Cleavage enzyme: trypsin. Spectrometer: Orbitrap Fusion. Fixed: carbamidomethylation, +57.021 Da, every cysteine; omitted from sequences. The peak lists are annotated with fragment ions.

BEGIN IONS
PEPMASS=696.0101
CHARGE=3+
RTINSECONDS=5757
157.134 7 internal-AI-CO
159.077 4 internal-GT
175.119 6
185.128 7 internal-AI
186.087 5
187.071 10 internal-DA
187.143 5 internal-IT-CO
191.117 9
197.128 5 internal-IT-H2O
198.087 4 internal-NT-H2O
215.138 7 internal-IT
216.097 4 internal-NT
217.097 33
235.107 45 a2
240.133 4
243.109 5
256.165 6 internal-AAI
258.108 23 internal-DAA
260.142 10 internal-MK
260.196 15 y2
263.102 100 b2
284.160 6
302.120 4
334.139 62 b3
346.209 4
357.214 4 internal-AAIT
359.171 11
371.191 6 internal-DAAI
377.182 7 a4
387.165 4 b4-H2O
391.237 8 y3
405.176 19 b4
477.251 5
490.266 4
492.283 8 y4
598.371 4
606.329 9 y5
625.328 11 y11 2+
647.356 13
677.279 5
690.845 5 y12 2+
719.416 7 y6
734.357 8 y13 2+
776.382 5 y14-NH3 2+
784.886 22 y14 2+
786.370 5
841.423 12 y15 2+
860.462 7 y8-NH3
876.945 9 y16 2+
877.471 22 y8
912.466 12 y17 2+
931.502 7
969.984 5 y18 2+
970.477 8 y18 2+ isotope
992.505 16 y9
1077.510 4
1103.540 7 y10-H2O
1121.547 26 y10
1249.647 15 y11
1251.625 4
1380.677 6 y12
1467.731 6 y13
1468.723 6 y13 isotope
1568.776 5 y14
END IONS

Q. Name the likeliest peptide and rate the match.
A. FDAAITSMKEDGTLNTMIK (99%)
Another precursor seems to contribute: ANGALDVTTAGSVANVGLMAQK (3+), giving b2 186.087; b3 243.109; y3 346.209; y4 477.251; y6 647.356; y9 931.502